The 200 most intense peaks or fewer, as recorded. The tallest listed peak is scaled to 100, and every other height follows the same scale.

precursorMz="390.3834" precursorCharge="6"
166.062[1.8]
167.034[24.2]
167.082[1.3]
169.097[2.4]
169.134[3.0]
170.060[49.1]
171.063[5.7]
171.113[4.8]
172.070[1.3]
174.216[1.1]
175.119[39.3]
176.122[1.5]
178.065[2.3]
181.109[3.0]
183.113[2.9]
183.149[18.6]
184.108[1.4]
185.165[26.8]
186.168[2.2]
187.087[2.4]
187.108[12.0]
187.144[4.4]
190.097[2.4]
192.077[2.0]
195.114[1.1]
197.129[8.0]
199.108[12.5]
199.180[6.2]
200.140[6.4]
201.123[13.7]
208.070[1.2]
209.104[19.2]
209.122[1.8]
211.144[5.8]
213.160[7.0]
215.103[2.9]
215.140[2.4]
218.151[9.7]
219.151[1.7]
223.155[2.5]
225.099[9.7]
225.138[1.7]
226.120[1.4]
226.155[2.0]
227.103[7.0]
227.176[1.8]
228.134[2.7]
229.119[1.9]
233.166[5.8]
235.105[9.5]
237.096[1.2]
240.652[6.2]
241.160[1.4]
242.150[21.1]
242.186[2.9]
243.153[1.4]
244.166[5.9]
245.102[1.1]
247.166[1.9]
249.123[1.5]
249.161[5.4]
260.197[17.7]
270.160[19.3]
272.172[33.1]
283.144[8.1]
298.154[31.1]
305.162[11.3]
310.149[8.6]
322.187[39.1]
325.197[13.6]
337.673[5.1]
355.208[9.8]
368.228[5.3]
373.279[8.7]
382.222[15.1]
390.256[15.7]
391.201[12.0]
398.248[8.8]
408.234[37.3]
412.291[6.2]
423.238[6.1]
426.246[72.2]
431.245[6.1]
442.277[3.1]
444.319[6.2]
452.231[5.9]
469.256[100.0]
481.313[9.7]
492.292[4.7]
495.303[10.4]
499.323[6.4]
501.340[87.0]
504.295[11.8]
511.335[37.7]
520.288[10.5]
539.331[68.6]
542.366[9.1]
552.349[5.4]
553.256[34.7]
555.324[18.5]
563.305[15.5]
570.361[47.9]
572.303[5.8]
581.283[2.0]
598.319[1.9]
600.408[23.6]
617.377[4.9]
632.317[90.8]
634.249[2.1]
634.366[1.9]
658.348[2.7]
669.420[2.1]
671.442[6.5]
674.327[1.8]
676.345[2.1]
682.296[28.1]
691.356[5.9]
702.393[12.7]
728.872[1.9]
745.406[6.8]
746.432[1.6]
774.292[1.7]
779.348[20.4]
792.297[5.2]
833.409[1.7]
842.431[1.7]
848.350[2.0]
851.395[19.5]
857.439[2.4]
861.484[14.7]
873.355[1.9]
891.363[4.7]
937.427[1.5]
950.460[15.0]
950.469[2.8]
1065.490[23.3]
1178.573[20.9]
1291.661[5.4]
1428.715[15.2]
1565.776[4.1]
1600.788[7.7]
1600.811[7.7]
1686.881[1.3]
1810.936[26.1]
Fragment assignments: a_2 = 185.165; a_2 isotope = 186.168; y_2-H2O = 200.140; y_2-NH3 = 201.123; b_2 = 213.160; y_2 = 218.151; y_6-NH3++ = 337.673; y_3 = 355.208; y_4-H2O = 408.234; y_4 = 426.246; y_5 = 563.305; y_10-NH3++ = 581.283; y_6 = 691.356; y_7 = 851.395; y_15++ = 857.439; y_8 = 950.460; y_9 = 1065.490; y_10 = 1178.573; y_11 = 1291.661; y_12 = 1428.715; y_14 = 1600.811; y_16 = 1810.936
Candidate: VLWKPLTAHLLDVC(cam)QHAHAK, high, 99%
Theoretical neutral mass: 2336.2576 Da
Precursor mass error: -0.4 ppm
Bond coverage: 15 of 19
Source protein: Protein MON2 homolog (NEMVEDRAFT_v1g175414, A7SXQ8)
Neutral mass: 2336.257 Da
Order not shown by the fragments: V1-L2, W3-K4, T7-A8, A19-K20

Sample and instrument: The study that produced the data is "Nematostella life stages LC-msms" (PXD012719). The analysed material came from Nematostella vectensis. The peptides come from proteins digested with trypsin. The spectra were recorded on Q Exactive. The peak lists were processed by MaxQuant, which moves fragments of known charge to their 1+ m/z.